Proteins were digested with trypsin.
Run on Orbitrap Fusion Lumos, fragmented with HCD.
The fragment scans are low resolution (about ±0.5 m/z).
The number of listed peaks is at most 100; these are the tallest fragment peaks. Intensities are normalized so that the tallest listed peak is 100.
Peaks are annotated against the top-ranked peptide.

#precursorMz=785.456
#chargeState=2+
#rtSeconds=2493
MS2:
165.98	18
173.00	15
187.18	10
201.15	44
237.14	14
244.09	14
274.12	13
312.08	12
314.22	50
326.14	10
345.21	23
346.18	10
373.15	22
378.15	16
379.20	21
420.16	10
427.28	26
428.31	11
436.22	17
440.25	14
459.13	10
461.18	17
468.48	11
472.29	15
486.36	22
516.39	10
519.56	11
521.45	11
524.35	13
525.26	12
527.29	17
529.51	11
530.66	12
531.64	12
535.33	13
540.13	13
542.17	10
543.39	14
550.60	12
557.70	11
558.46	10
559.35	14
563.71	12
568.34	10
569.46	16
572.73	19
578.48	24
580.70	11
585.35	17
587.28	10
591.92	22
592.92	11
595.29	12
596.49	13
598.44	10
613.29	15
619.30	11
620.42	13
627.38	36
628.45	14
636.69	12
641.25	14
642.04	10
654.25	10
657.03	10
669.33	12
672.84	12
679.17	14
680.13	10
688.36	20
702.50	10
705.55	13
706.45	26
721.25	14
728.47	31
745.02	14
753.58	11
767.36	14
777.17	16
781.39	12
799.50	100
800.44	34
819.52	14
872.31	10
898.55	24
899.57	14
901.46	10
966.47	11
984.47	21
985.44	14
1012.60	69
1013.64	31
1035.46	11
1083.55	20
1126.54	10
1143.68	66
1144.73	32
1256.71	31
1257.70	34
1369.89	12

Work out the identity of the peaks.
m/z 201.15: b2
m/z 314.22: b3
m/z 427.28: b4
m/z 627.38: y5
m/z 628.45: y5 13C
m/z 728.47: y6
m/z 799.50: y7
m/z 800.44: y7 13C
m/z 898.55: y8
m/z 899.57: y8 13C
m/z 1012.60: y9
m/z 1013.64: y9 13C
m/z 1143.68: y10
m/z 1144.73: y10 13C
m/z 1256.71: y11
m/z 1369.89: y12

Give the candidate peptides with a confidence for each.
SILLMNVATPLIER
Estimated probability: 99%

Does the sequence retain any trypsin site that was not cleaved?
It has none.

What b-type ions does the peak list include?
b2, b3 and b4.

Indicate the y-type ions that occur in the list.
y5, y6, y7, y8, y9, y10, y11 and y12.

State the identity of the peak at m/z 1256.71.
mz=1256.71; ion=y11; description=the last 11 residues (LMNVATPLIER), charge 1+